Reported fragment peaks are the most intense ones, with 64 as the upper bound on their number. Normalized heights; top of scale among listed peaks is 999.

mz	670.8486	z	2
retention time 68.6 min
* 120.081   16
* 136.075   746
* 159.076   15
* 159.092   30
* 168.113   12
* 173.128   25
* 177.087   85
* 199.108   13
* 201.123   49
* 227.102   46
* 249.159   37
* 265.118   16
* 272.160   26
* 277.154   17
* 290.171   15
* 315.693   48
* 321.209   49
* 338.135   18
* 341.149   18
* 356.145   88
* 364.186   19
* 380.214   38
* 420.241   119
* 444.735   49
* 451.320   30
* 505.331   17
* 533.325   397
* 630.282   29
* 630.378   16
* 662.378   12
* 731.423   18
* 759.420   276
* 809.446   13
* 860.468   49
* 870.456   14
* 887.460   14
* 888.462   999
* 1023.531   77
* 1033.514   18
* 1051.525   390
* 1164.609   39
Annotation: y2 +SA at 177.087, y3 +L at 290.171, b1 +[TMTpro]-D at 420.241, b2 +L at 533.325, b3 +P at 630.378, b4 +E at 759.420, b5 +E at 888.462, b6 +Y at 1051.525, b7 +L at 1164.609, y2-18 at 159.076, y3-18 at 272.160, b5-18 at 870.456, b6-18 at 1033.514, a2 at 505.331, a4 at 731.423, a5 at 860.468, a6 at 1023.531, int(LS-28) at 173.128, int(PE-28) at 199.108, int(LS) at 201.123, int(PE) at 227.102, int(YL-28) at 249.159, int(YL) at 277.154, int(PEE-18) at 338.135, int(PEE) at 356.145, int(YLS) at 364.186, imm(Y) at 136.075
First choice: [TMTpro]-DLPEEYLSA (prob. 99%)
PTMs: a TMTpro tag on the N-terminus; Formula: C54[13C]7H94N10[15N]2O21; Precursor error: -0.4 ppm; Explained intensity: 91%; Backbone bonds with an ion: 7 of 8; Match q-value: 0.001; Organism: Mus musculus; Cleavage: one end was not made by the enzyme

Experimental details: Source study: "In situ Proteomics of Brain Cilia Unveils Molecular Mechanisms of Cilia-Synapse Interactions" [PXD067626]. This one is from Mus musculus. Sample conditions: extract: streptavidin-enriched biotinylated proteins; fraction: fraction 2. Protein cleavage by trypsin. These are HCD spectra.